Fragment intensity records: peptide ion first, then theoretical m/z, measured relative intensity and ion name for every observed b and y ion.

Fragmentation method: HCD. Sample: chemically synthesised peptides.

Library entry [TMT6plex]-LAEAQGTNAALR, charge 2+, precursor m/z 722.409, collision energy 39
mz 175.1190 intensity 100.00 <y1>
mz 288.2030 intensity 10.00 <y2>
mz 343.2543 intensity 91.02 <b1>
mz 359.2401 intensity 11.00 <y3>
mz 414.2914 intensity 46.00 <b2>
mz 430.2773 intensity 12.00 <y4>
mz 543.3340 intensity 54.00 <b3>
mz 614.3711 intensity 35.01 <b4>
mz 645.3679 intensity 4.00 <y6>
mz 702.3893 intensity 18.99 <y7>
mz 742.4297 intensity 30.00 <b5>
mz 799.4511 intensity 15.00 <b6>
mz 830.4479 intensity 14.00 <y8>
mz 900.4988 intensity 10.00 <b7>
mz 901.4850 intensity 39.99 <y9>
mz 1014.5417 intensity 12.00 <b8>
mz 1030.5276 intensity 21.00 <y10>
mz 1085.5789 intensity 14.00 <b9>
mz 1101.5647 intensity 48.00 <y11>
mz 1156.6160 intensity 13.00 <b10>
mz 1269.7001 intensity 13.00 <b11>

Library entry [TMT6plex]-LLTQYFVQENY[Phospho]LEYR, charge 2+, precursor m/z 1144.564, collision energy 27
mz 175.1190 intensity 56.01 <y1>
mz 338.1823 intensity 87.01 <y2>
mz 343.2543 intensity 100.00 <b1>
mz 456.3383 intensity 89.99 <b2>
mz 467.2249 intensity 16.00 <y3>
mz 557.3860 intensity 54.00 <b3>
mz 580.3090 intensity 14.00 <y4>
mz 685.4446 intensity 60.99 <b4>
mz 823.3386 intensity 7.00 <y5>
mz 848.5079 intensity 56.98 <b5>
mz 937.3815 intensity 30.00 <y6>
mz 995.5764 intensity 45.00 <b6>
mz 1066.4241 intensity 14.00 <y7>
mz 1094.6448 intensity 58.01 <b7>
mz 1194.4827 intensity 17.00 <y8>
mz 1222.7034 intensity 24.00 <b8>
mz 1293.5511 intensity 23.00 <y9>
mz 1351.7460 intensity 16.00 <b9>
mz 1440.6195 intensity 32.01 <y10>
mz 1603.6829 intensity 24.00 <y11>
mz 1821.9026 intensity 6.00 <b12>
mz 1832.7891 intensity 13.00 <y13>
mz 1945.8732 intensity 7.00 <y14>

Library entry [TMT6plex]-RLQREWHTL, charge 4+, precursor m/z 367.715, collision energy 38
mz 132.1019 intensity 100.00 <y1>
mz 193.6393 intensity 48.14 <b1++>
mz 233.1496 intensity 48.14 <y2>
mz 250.1813 intensity 7.41 <b2++>
mz 261.8432 intensity 55.57 <b4+++>
mz 304.8574 intensity 88.87 <b5+++>
mz 314.2106 intensity 29.64 <b3++>
mz 366.8839 intensity 33.33 <b6+++>
mz 370.2085 intensity 14.82 <y3>
mz 386.2713 intensity 14.82 <b1>
mz 392.2612 intensity 59.28 <b4++>
mz 412.5702 intensity 44.43 <b7+++>
mz 446.2527 intensity 3.70 <b8+++>
mz 456.7825 intensity 92.58 <b5++>
mz 499.3554 intensity 18.52 <b2>
mz 549.8221 intensity 74.07 <b6++>
mz 618.3516 intensity 3.70 <b7++>
mz 627.4139 intensity 14.82 <b3>

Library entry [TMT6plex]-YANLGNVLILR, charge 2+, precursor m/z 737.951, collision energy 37
mz 175.1190 intensity 83.98 <y1>
mz 288.2030 intensity 15.00 <y2>
mz 393.2336 intensity 56.01 <b1>
mz 401.2871 intensity 10.00 <y3>
mz 464.2707 intensity 30.00 <b2>
mz 514.3712 intensity 10.00 <y4>
mz 578.3136 intensity 52.00 <b3>
mz 613.4396 intensity 6.00 <y5>
mz 691.3976 intensity 24.00 <b4>
mz 727.4825 intensity 5.00 <y6>
mz 748.4191 intensity 27.00 <b5>
mz 784.5040 intensity 34.01 <y7>
mz 862.4620 intensity 100.00 <b6>
mz 897.5880 intensity 18.01 <y8>
mz 961.5305 intensity 68.99 <b7>
mz 1011.6309 intensity 35.01 <y9>
mz 1074.6145 intensity 52.00 <b8>
mz 1082.6681 intensity 75.00 <y10>
mz 1187.6986 intensity 17.00 <b9>
mz 1300.7826 intensity 17.00 <b10>

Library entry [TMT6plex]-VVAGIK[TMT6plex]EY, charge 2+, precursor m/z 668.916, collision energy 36
mz 329.2386 intensity 97.02 <b1>
mz 428.3070 intensity 66.02 <b2>
mz 499.3441 intensity 35.01 <b3>
mz 513.8574 intensity 18.01 <b6++>
mz 556.3656 intensity 48.00 <b4>
mz 578.3787 intensity 30.00 <b7++>
mz 668.3817 intensity 50.00 <y3>
mz 781.4657 intensity 13.00 <y4>
mz 838.4872 intensity 56.01 <y5>
mz 909.5243 intensity 81.98 <y6>
mz 1008.5927 intensity 100.00 <y7>

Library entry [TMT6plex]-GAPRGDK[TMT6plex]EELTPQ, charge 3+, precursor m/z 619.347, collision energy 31
mz 147.0764 intensity 6.00 <y1>
mz 244.1292 intensity 100.00 <y2>
mz 306.1950 intensity 8.00 <b4++>
mz 345.1768 intensity 9.00 <y3>
mz 358.2288 intensity 4.00 <b2>
mz 392.2192 intensity 33.01 <b6++>
mz 635.3694 intensity 7.00 <b8++>
mz 699.8907 intensity 15.00 <b9++>
mz 756.4327 intensity 22.00 <b10++>
mz 783.4311 intensity 3.00 <b6>
mz 806.9566 intensity 60.99 <b11++>
mz 1073.6040 intensity 8.00 <y7>

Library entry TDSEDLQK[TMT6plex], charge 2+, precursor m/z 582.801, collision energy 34
mz 217.0819 intensity 50.00 <b2>
mz 304.1139 intensity 8.00 <b3>
mz 376.2757 intensity 74.02 <y1>
mz 504.3343 intensity 100.00 <y2>
mz 548.1835 intensity 9.00 <b5>
mz 617.4184 intensity 45.00 <y3>
mz 732.4453 intensity 41.99 <y4>
mz 861.4879 intensity 8.00 <y5>
mz 948.5200 intensity 20.00 <y6>

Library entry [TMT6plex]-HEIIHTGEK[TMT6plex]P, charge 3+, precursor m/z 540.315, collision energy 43
mz 116.0706 intensity 3.00 <y1>
mz 184.1182 intensity 2.00 <b1++>
mz 248.6395 intensity 10.00 <b2++>
mz 305.1815 intensity 7.00 <b3++>
mz 361.7236 intensity 1.00 <b4++>
mz 367.2291 intensity 28.00 <b1>
mz 430.2530 intensity 4.00 <b5++>
mz 449.2532 intensity 2.00 <y6++>
mz 473.3285 intensity 22.00 <y2>
mz 480.7769 intensity 2.00 <b6++>
mz 496.2717 intensity 100.00 <b2>
mz 509.2876 intensity 2.00 <b7++>
mz 562.3373 intensity 4.00 <y8++>
mz 573.8089 intensity 2.00 <b8++>
mz 602.3711 intensity 4.00 <y3>
mz 609.3558 intensity 79.00 <b3>
mz 659.3926 intensity 22.00 <y4>
mz 722.4398 intensity 36.01 <b4>
mz 760.4402 intensity 18.01 <y5>
mz 897.4991 intensity 3.00 <y6>

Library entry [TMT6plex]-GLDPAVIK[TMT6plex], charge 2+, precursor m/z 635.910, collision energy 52
mz 287.1917 intensity 70.02 <b1>
mz 376.2757 intensity 34.01 <y1>
mz 400.2757 intensity 31.01 <b2>
mz 489.3598 intensity 16.00 <y2>
mz 515.3027 intensity 100.00 <b3>
mz 588.4282 intensity 5.00 <y3>
mz 612.3555 intensity 12.00 <b4>
mz 659.4653 intensity 2.00 <y4>
mz 683.3926 intensity 16.00 <b5>
mz 756.5181 intensity 7.00 <y5>
mz 782.4610 intensity 2.00 <b6>

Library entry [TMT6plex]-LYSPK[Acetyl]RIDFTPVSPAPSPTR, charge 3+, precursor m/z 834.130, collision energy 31
mz 175.1190 intensity 13.00 <y1>
mz 343.2543 intensity 21.00 <b1>
mz 506.3176 intensity 10.00 <b2>
mz 508.8082 intensity 16.00 <b6++>
mz 557.3042 intensity 9.00 <y5>
mz 593.3496 intensity 14.00 <b3>
mz 622.8636 intensity 100.00 <b8++>
mz 628.3413 intensity 9.00 <y6>
mz 725.3940 intensity 28.00 <y7>
mz 746.9217 intensity 25.00 <b10++>
mz 812.4261 intensity 25.00 <y8>
mz 844.9823 intensity 11.00 <b12++>
mz 860.5079 intensity 13.00 <b5>
mz 888.4983 intensity 17.00 <b13++>
mz 954.5205 intensity 10.00 <y17++>
mz 972.5433 intensity 26.00 <b15++>
mz 1008.5472 intensity 45.00 <y10>
mz 1079.5682 intensity 28.00 <y19++>
mz 1109.5950 intensity 10.00 <y11>
mz 1163.6359 intensity 7.00 <b19++>
mz 1256.6633 intensity 43.99 <y12>
mz 1391.7885 intensity 8.00 <b9>

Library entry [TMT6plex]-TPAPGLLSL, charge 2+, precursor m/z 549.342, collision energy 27
mz 132.1019 intensity 6.00 <y1>
mz 219.1339 intensity 56.01 <y2>
mz 331.2179 intensity 4.00 <b1>
mz 332.2180 intensity 9.00 <y3>
mz 499.3078 intensity 40.99 <b3>
mz 599.3763 intensity 12.00 <y6>
mz 653.3820 intensity 48.00 <b5>
mz 766.4661 intensity 100.00 <b6>
mz 767.4662 intensity 29.00 <y8>
mz 879.5501 intensity 42.99 <b7>
mz 966.5822 intensity 2.00 <b8>

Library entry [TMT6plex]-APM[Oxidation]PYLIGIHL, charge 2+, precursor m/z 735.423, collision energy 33
mz 132.1019 intensity 1.00 <y1>
mz 269.1608 intensity 100.00 <y2>
mz 301.2073 intensity 27.00 <b1>
mz 382.2449 intensity 6.00 <y3>
mz 439.2664 intensity 17.00 <y4>
mz 463.2789 intensity 1.00 <y8++>
mz 545.2955 intensity 14.00 <b3>
mz 552.3504 intensity 7.00 <y5>
mz 665.4344 intensity 2.00 <y6>
mz 669.8757 intensity 41.99 <b10++>
mz 805.4116 intensity 5.00 <b5>
mz 918.4957 intensity 8.00 <b6>
mz 925.5505 intensity 3.00 <y8>
mz 1031.5797 intensity 5.00 <b7>
mz 1088.6012 intensity 12.00 <b8>
mz 1169.6387 intensity 2.00 <y10>
mz 1201.6852 intensity 13.00 <b9>